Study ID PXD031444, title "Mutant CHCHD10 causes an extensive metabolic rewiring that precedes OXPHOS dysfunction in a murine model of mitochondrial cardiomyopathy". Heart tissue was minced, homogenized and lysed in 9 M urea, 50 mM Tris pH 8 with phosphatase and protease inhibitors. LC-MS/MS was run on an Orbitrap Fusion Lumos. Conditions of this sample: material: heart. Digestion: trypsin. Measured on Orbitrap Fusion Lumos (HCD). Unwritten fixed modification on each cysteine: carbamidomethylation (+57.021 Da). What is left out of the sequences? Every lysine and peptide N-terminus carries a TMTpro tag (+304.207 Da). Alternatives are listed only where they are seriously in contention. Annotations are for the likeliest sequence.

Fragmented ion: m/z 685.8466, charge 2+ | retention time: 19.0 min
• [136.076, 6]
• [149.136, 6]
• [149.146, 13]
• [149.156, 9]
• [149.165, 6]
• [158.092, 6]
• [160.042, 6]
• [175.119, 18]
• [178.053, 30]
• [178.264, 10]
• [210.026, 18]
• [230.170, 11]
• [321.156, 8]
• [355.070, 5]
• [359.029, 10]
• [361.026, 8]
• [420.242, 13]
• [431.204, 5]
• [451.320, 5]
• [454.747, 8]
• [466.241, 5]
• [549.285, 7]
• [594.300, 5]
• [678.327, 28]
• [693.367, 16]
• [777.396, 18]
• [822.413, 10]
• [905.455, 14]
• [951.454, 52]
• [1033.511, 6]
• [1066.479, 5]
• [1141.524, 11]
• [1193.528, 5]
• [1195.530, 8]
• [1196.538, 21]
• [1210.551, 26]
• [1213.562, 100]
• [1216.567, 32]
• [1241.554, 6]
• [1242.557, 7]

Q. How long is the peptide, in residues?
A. It has 8 residues.

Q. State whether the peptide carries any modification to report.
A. No reportable modification.

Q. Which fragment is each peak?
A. y7 951.454, b3 678.327, y1 175.119, b4 777.396, y5 693.367, b5 905.455, b1 420.242, y6 822.413, y2-NH3 321.156, b2 549.285, immonium Y 136.076, y1-NH3 158.092, b6 1033.511, y4 594.300, y3 466.241

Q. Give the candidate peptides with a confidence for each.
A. DEEVQQYR, 0.99

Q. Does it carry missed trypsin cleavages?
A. Missed cleavages: none.

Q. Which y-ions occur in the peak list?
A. y1, y3, y4, y5, y6 and y7.

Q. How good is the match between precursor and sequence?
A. The calculated m/z comes out at 685.8472, for an error of -0.9 ppm.

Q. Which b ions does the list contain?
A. b1, b2, b3, b4, b5 and b6.